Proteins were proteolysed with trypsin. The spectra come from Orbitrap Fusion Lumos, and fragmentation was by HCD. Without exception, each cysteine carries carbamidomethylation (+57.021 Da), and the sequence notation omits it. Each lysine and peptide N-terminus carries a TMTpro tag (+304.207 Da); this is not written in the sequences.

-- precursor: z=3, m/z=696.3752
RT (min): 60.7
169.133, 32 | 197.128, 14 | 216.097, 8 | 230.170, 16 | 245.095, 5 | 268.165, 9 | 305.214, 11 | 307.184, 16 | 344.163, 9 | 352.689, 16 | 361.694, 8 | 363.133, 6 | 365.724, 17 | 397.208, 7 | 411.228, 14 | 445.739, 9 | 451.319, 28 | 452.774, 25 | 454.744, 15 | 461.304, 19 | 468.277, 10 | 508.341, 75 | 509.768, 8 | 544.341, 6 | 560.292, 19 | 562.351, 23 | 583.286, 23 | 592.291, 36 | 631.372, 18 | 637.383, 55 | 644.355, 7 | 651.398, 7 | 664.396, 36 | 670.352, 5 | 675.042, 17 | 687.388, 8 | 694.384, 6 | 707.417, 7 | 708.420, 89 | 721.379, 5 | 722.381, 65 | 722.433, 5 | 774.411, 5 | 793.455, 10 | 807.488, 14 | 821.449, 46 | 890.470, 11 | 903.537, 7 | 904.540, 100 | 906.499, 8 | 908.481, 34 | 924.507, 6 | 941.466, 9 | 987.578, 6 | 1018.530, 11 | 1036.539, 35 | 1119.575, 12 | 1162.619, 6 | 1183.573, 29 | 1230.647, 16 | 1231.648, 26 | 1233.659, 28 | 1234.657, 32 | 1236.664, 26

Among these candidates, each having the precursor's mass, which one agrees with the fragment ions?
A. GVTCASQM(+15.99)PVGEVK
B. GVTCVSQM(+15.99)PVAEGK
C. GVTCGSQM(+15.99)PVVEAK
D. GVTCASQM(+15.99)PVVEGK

Pick B, GVTCVSQM(+15.99)PVAEGK. The counts of b and y ions that match are 4 for A, 14 for B, 5 for C and 6 for D.

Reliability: 99%
Peak identities: {"904.540": "y6+", "708.420": "y4+", "508.341": "y2+", "722.381": "b4+", "637.383": "y3+", "821.449": "b5+", "1036.539": "b7+", "908.481": "b6+", "169.133": "int. PV-CO", "1183.573": "b8+", "451.319": "y1+", "452.774": "y6++", "562.351": "b3+", "461.304": "b2+", "675.042": "precursor-CH4SO+++", "197.128": "int. PV", "807.488": "y5+", "1119.575": "b8-CH4SO+", "1018.530": "b7-H2O+", "890.470": "b6-H2O+", "305.214": "whole tag", "793.455": "a5+", "268.165": "int. PVA", "344.163": "int. M(+15.99)PV", "216.097": "int. SQ", "397.208": "int. PVAE", "987.578": "y7-CH4SO+", "544.341": "b3-H2O+", "694.384": "a4+", "363.133": "int. SQM(+15.99)", "245.095": "int. M(+15.99)P"}